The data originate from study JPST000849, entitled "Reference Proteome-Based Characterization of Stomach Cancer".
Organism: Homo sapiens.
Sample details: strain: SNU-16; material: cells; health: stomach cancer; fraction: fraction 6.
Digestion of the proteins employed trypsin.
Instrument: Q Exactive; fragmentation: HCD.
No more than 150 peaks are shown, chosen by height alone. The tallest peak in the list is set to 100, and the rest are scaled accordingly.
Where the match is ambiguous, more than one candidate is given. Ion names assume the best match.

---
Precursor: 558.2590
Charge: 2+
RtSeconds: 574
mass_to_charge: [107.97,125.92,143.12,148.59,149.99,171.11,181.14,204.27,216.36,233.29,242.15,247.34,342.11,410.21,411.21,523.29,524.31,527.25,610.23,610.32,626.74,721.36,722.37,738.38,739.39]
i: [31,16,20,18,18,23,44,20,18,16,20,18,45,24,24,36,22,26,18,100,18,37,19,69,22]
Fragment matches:
181.14	y_1
410.21	y_3
523.29	y_4
610.32	y_5
721.36	y_6-NH3
722.37	y_6-NH3 M+1
738.38	y_6
739.39	y_6 M+1
Possible identities:
1. ETM[Oxidation]QSLNDR[Label:13C(6)], 0.99
Modifications: oxidation on M3 and a heavy SILAC label on R9
Error: +1.3 ppm
Matched intensity: 49%
Observed mass: 1114.503 Da